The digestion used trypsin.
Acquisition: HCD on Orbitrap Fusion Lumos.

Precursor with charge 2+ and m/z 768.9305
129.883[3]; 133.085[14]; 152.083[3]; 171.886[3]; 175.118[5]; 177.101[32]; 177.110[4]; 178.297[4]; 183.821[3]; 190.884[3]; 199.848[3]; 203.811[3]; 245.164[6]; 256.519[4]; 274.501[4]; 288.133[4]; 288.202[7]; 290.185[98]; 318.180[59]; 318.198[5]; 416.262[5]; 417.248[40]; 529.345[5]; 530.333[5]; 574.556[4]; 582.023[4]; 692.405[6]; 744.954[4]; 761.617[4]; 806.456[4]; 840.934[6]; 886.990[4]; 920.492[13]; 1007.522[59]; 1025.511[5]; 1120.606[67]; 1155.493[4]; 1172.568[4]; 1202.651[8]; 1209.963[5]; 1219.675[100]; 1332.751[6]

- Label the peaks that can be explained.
  175.118 [y(1)] | 288.202 [y(2)] | 416.262 [y(3)] | 529.345 [y(4)] | 692.405 [y(5)] | 806.456 [y(6)] | 920.492 [y(7)] | 1007.522 [y(8)] | 1120.606 [y(9)] | 1219.675 [y(10)] | 1332.751 [y(11)] | 318.180 [b(2)] | 417.248 [b(3)] | 530.333 [b(4)] | 1202.651 [y(10)-NH3] | 177.101 [a(1)] | 290.185 [a(2)]

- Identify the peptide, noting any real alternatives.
  [Carbamidomethyl]-FIVLSNNYLQIR - 0.85

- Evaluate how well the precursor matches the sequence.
  +0.3 ppm, based on a calculated m/z of 768.9303.

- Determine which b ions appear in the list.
  b2, b3 and b4.

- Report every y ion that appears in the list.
  y1, y2, y3, y4, y5, y6, y7, y8, y9, y10 and y11.

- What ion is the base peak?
  The signal at m/z 1219.675 corresponds to y(10), namely the last 10 residues (VLSNNYLQIR), charge 1+.